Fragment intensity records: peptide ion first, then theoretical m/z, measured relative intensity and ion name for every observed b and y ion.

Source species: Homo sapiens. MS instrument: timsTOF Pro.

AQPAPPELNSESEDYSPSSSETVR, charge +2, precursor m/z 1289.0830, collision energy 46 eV
297.16 807 b3
368.19 999 b4
465.25 686 b5
691.34 414 b7
862.43 626 y8
949.46 434 y9
1112.52 242 y10

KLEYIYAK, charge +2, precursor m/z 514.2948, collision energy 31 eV
218.15 365 y2
371.23 293 b3
381.21 999 y3
494.30 327 y4
534.29 214 b4
647.38 496 b5
657.36 265 y5
786.40 372 y6
810.44 127 b6
899.49 258 y7

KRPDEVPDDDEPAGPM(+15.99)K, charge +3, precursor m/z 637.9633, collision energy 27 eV
285.20 362 b2
308.66 611 y6²⁺
363.20 207 b6²⁺
391.20 118 y3
448.22 245 y4
469.24 278 b8²⁺
497.28 270 b4
519.26 202 y5
584.27 396 b10²⁺
594.25 999 y11²⁺
616.31 628 y6
626.33 232 b5
643.78 245 y12²⁺
648.79 531 b11²⁺
725.39 514 b6
745.35 320 y7
860.38 46 y8
937.47 93 b8
975.41 110 y9
1090.44 223 y10
1167.53 346 b10
1187.49 228 y11
1296.57 105 b11

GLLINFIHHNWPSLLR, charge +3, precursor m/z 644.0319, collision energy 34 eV
284.20 437 b3
288.20 160 y2
401.29 92 y3
488.32 148 y4
511.32 193 b5
511.78 269 y8²⁺
580.31 510 y9²⁺
580.32 233 b10²⁺
585.37 999 y5
636.85 289 y10²⁺
658.39 229 b6
710.39 221 y11²⁺
767.41 277 y12²⁺
771.45 233 y6
771.48 253 b7
823.95 582 y13²⁺
880.49 429 y14²⁺
885.49 197 y7
1022.55 269 y8
1159.61 261 y9
1159.64 144 b10
1272.70 40 y10
1419.76 116 y11

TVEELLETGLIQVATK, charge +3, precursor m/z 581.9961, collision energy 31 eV
248.16 324 y2
319.20 202 y3
330.17 153 b3
418.27 403 y4
459.21 579 b4
530.31 294 y10²⁺
546.32 592 y5
572.29 539 b5
643.39 53 y12²⁺
659.41 999 y6
685.38 175 b6
772.49 53 y7
814.42 92 b7
829.51 622 y8
930.56 302 y9
972.49 57 b9
1059.60 92 y10
1172.69 171 y11

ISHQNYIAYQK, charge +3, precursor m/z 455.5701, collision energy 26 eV
275.17 900 y2
290.65 659 b5²⁺
338.18 999 b3
428.72 670 b7²⁺
438.23 845 y3
466.24 395 b4
509.27 637 y4
580.28 911 b5
622.36 801 y5
626.31 505 y10²⁺
743.35 461 b6
785.42 538 y6
899.46 252 y7

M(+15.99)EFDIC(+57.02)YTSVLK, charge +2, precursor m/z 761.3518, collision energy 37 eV
260.20 406 y2
277.09 544 b2
359.27 236 y3
424.15 458 b3
446.30 651 y4
539.18 754 b4
547.34 530 y5
652.26 262 b5
710.41 536 y6
812.30 75 b6
870.44 999 y7
983.52 236 y8
1076.41 115 b8
1098.55 271 y9
1245.62 219 y10
1374.66 78 y11

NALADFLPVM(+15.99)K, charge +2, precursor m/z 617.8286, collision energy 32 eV
294.15 318 y2
299.17 999 b3
393.22 358 y3
485.24 288 b5
490.27 399 y4
603.35 409 y5
632.30 267 b6
745.39 262 b7
750.42 172 y6
865.45 282 y7
936.49 611 y8
1049.57 262 y9